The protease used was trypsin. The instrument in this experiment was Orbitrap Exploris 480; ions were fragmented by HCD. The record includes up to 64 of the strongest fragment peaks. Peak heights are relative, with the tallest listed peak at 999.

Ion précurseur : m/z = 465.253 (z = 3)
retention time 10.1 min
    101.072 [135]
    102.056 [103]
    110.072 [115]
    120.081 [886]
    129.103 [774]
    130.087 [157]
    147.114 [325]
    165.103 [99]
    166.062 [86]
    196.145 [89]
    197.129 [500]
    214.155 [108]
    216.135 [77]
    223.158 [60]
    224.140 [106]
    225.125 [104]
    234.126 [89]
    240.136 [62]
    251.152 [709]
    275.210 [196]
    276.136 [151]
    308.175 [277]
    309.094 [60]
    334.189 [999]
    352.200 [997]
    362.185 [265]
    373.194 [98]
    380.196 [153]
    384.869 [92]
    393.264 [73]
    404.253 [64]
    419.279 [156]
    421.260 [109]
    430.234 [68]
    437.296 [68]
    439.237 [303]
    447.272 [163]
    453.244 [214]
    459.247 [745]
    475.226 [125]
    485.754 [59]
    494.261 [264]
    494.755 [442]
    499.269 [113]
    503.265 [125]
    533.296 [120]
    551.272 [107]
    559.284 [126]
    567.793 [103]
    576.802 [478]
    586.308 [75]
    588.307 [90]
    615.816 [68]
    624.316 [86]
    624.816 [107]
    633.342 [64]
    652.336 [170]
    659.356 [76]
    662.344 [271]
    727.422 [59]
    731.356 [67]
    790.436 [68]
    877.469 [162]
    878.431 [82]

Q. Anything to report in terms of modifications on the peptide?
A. Modifications to report: none.

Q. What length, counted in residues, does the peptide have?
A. The peptide is 11 residues long.

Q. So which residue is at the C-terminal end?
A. Lysine (K)

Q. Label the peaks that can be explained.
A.
ion	m/z
y1 +K	147.11
y2 +K	275.21
y3 +E	404.25
y4 +E	533.30
y5 +E	662.34
y6 +K	790.44
y7 +S	877.47
y7(2+)	439.24
y8(2+) +Q	503.27
y9(2+) +F	576.80
y9(3+)	384.87
y10(2+) +L	633.34
b10(2+)	624.32
y1-H2O	129.10
y1-NH3	130.09
y7-H2O(2+)	430.23
y8-H2O(2+)	494.26
y8-NH3(2+)	494.76
y9-H2O(2+)	567.79
b2-H2O	224.14
b2-NH3	225.13
b4-H2O	499.27
b5-H2O	586.31
b9-H2O(2+)	551.27
a1	101.07
a2	214.16
p-H2O(3+)	459.25
internal-SK	216.14
internal-FQ	276.14
Imm-E	102.06
Imm-F	120.08
b10(2+) 13C	624.82

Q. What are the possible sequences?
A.
#1 QLFQSKEEEKK (prob. 99%)